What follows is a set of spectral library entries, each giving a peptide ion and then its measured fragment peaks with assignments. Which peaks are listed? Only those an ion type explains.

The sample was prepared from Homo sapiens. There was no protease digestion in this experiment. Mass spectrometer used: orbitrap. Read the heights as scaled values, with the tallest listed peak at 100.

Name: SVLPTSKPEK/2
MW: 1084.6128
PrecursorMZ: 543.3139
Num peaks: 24
129.10 53 y1-H2O
130.09 12 y1-NH3
147.11 14 y1
159.11 97 a2
171.11 10 int(PT-CO)
181.10 13 int(PT-H2O)
187.11 83 b2
199.11 13 int(PT)
216.13 30 int(SK)
227.10 9 int(PE)
268.13 11 int(PTS-H2O)
286.14 8 int(PTS)
355.20 7 y3-H2O
373.21 52 y3
384.72 9 y7-H2O 2+
393.72 55 y7 2+
414.23 24 int(PTSK)
501.30 7 y4
588.34 16 y5
640.33 6 int(PTSKPE)
689.38 36 y6
768.43 9 y7-H2O
786.43 100 y7
899.52 11 y8
Confidence in the match: 99%

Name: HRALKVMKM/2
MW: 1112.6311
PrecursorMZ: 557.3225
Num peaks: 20
110.07 31 immonium H
260.14 23 y2-H2O
261.13 14 y2-NH3
277.14 19 b2-NH3
278.15 39 y2
294.17 14 b2
348.18 6 b3-NH3
365.20 7 b3
450.29 6 a4
461.26 12 b4-NH3
478.29 14 b4
589.36 7 b5-NH3
606.38 100 b5
677.46 64 a6
687.44 75 b6-H2O
705.45 81 b6
808.50 68 a7
836.49 82 b7
964.59 29 b8
1113.63 23 parent
Confidence in the match: 99%